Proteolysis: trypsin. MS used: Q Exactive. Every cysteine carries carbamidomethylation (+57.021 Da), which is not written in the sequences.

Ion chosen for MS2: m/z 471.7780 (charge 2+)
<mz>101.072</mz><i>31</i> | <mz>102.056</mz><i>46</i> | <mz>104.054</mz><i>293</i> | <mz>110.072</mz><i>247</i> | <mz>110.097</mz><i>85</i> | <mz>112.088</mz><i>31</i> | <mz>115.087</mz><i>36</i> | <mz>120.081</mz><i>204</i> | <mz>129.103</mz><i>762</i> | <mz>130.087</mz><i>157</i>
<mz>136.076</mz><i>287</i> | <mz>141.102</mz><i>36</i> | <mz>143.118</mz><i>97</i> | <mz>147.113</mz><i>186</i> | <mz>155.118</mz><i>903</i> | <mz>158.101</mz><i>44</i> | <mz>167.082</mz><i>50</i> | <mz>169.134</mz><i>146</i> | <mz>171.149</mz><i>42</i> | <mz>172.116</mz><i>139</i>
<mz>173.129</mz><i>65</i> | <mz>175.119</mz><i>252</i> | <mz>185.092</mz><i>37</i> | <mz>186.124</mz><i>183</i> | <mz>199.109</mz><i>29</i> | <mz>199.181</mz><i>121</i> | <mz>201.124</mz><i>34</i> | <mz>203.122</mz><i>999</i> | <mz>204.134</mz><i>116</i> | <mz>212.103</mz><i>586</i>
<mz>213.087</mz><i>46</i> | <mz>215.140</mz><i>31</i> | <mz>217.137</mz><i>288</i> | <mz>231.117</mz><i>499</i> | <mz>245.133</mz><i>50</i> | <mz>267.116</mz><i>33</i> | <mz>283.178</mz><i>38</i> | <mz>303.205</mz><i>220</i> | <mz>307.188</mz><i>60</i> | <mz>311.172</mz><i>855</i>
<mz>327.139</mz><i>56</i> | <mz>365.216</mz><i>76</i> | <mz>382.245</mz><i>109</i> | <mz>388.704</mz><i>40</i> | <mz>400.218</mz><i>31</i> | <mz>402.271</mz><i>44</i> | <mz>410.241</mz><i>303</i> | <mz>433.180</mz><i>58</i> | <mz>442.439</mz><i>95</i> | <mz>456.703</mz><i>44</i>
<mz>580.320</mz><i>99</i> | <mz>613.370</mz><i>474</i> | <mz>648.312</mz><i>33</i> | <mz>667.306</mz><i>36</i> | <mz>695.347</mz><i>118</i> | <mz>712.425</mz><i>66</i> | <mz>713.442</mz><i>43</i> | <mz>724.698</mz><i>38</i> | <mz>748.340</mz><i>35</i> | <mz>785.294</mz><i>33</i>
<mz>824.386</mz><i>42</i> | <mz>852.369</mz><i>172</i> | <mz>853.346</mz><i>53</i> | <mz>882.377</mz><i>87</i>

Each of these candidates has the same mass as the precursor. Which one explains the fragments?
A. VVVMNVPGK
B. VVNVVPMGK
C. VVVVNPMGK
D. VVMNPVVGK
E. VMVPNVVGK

E
Matched b and y ions stand at 2 for A, 2 for B, 2 for C, 6 for D and 8 for E.

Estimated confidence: 99%
Peak labels: {"104.054": "imm. M", "129.103": "y(1)-H2O", "130.087": "y(1)-NH3", "147.113": "y(1)", "186.124": "y(2)-H2O", "203.122": "a(2)", "204.134": "y(2)", "231.117": "b(2)", "303.205": "y(3)", "307.188": "y(6)++", "311.172": "VPN internal", "402.271": "y(4)", "410.241": "VPNV internal", "613.370": "y(6)", "712.425": "y(7)"}